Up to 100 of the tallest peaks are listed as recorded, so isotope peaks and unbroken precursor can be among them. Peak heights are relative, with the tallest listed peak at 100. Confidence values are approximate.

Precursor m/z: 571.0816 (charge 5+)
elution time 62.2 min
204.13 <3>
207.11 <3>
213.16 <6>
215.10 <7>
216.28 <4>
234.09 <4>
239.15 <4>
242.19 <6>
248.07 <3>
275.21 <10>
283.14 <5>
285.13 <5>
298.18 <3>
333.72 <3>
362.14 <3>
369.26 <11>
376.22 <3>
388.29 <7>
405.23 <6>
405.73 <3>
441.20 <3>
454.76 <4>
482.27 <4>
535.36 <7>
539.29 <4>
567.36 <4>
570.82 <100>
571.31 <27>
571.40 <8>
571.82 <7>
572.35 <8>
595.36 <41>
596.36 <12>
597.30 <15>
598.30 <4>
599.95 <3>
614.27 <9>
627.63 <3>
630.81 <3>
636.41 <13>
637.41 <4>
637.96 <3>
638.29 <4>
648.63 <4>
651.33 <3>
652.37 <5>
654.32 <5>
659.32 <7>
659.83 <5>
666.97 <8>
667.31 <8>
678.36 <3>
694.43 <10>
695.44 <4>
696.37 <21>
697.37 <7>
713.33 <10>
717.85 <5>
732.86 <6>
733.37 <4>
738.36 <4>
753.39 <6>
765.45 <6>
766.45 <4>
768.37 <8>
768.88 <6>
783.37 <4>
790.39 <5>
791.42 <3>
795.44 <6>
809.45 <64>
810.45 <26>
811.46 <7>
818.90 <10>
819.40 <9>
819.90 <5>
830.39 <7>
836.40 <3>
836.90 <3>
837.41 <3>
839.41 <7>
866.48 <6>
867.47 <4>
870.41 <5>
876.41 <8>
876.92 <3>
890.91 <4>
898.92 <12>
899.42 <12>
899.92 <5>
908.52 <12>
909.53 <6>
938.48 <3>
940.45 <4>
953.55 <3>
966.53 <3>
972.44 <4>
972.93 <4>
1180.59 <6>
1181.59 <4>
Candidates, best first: {"LVRPEVDVM[+15.9949]C[+57.0215]TAFHDNE[+57.0215]ETFLKK": "60%", "LVRPEVDVM[+15.9949]C[+57.0215]TAFHD[+57.0215]NEETFLKK": "10%"}
Too few site-determining ions to place the modification firmly.
Peak identities, taking the likeliest candidate: y2 275.21; y3 388.29; y4 535.36; y5 636.41; y6 765.45; y9 1180.59; y10^2 659.32; y11^2 732.86; y12^2 768.37; y13^2 818.90; y14^2 898.92; y15^2 972.44; y15^3 648.63; b2 213.16; b3 369.26; b5 595.36; b5^2 298.18; b6 694.43; b7 809.45; b7^2 405.23; b8 908.52; b8^2 454.76; b14^2 836.40; a5 567.36; internal VD 215.10; internal LK 242.19; internal FH 285.13; internal DVM[+15.9949] 362.14; internal PEVD 441.20; internal VRPE 482.27; b7^2 iso1 405.73; b5 iso1 596.36; y5 iso1 637.41; b7 iso1 810.45; b7 iso2 811.46; y13^2 iso1 819.40; y13^2 iso2 819.90; b14^2 iso1 836.90; y14^2 iso1 899.42; y14^2 iso2 899.92; b8 iso1 909.53; y15^2 iso1 972.93; y9 iso1 1181.59

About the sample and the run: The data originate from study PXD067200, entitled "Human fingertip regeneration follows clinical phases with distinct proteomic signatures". Organism: Homo sapiens. The sample: material: wound fluid; clinical group: fingertip amputation wound; treatment: silicone finger cap. Proteolysis was carried out with trypsin. Instrument for these spectra: Q Exactive HF.